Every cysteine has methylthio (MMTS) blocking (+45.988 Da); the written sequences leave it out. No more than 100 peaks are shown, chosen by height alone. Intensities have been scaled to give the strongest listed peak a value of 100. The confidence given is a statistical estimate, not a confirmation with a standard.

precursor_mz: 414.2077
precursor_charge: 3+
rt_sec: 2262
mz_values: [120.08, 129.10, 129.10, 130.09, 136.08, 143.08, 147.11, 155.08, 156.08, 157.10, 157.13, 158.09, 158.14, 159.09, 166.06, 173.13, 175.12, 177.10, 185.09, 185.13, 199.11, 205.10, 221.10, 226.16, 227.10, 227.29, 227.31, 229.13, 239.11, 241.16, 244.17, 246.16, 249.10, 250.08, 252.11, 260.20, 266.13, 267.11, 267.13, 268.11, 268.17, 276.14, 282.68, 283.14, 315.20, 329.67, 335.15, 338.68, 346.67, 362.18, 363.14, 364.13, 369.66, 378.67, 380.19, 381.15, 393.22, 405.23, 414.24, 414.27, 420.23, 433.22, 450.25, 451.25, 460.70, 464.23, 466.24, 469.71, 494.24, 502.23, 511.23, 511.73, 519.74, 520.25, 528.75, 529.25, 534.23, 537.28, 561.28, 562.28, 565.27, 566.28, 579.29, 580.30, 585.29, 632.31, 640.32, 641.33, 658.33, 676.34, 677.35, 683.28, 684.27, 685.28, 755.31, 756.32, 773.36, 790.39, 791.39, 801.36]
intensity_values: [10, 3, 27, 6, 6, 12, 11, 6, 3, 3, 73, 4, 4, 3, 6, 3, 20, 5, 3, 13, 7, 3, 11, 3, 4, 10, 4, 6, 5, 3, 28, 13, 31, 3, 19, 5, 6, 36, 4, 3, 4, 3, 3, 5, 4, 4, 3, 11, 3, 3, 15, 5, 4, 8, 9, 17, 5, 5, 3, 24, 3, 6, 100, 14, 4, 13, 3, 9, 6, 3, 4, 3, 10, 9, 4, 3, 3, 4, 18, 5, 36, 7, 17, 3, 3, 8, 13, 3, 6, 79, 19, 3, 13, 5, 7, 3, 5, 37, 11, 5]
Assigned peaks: y1 +R (175.12), y2 +A (246.16), y3 +F (393.22), y4 +G (450.25), y5 +E (579.29), y6 +P (676.34), y6++ (338.68), y7 +N (790.39), y8++ +H (464.23), y9++ +E (528.75), y10++ +L (585.29), b2 +AL (185.13), b5 +EHN (565.27), b5++ (283.14), y1-NH3 (158.09), y2-NH3 (229.13), y5-H2O (561.28), y6-H2O (658.33), y6-H2O++ (329.67), y9-H2O++ (519.74), b4-H2O (433.22), b7-H2O (773.36), a2 (157.13), a5 (537.28), internal-GF-CO (177.10), internal-PE-CO (199.11), internal-GF (205.10), internal-PE (227.10), internal-EH-CO (239.11), internal-EH-H2O (249.10), internal-HN (252.11), internal-EH (267.11), internal-GFA (276.14), internal-LEH-H2O (362.18), internal-EHN-H2O (363.14), internal-LEH (380.19), internal-EHN (381.15), internal-LEHN (494.24), internal-PEGFA (502.23), imm F (120.08), a2 13C (158.14), internal-EH 13C (268.11), y4 13C (451.25), y9-H2O++ 13C (520.25), y9++ 13C (529.25), y5-H2O 13C (562.28), b5 13C (566.28), y5 13C (580.30), y6 13C (677.35), y7 13C (791.39)
Peptide matches: {"ALEHNPEGFAR": 0.99}
PTMs: none; Molecular formula: C54H81N17O17; Explained intensity: 70%; Bond coverage: 10 of 10

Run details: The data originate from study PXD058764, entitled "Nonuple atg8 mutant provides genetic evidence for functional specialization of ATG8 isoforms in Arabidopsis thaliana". Sample origin: Arabidopsis thaliana. Sample details: strain: Col-0; material: seedlings, 7-day-old; extract: streptavidin pull-down of biotinylated proteins, on-bead trypsin digest. Enzymatic digestion was performed using trypsin. Fragmentation: HCD; instrument: Orbitrap Exploris 480.